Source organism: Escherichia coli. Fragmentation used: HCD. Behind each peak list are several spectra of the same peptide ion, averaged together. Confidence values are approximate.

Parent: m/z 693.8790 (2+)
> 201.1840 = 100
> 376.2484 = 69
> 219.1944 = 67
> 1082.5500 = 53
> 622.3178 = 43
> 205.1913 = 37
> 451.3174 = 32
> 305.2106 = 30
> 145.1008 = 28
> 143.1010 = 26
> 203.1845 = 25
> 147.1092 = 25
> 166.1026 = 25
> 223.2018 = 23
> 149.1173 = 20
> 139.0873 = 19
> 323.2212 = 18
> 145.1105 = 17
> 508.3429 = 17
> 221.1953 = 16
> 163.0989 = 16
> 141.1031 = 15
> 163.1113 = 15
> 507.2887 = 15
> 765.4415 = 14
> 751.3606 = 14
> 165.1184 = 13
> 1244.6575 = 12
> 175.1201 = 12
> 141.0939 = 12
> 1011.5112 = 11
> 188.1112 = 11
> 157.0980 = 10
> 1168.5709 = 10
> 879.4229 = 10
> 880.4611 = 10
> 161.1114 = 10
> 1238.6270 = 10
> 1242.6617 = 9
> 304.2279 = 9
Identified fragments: y1 +K[iTRAQ8plex] 451.3174, y2 +G 508.3429, y4 +EQ 765.4415, y5 +D 880.4611, y6 +M 1011.5112, b1 +[iTRAQ8plex]-A 376.2484, b2 +M 507.2887, b3 +D 622.3178, b4 +E 751.3606, b5 +Q 879.4229, cleaved tag 305.2106
ID: [iTRAQ8plex]-AMDEQGK[iTRAQ8plex] (99%)
PTMs: an iTRAQ 8-plex tag on the N-terminus and an iTRAQ 8-plex tag on K7
Molecular formula: C44[13C]14H99N15[15N]2O19S
Theoretical neutral mass: 1385.7434 Da
Bond coverage: 6 of 6
Source protein: DNA-binding protein H-NS (hns, P0ACF8)
Organism: Escherichia coli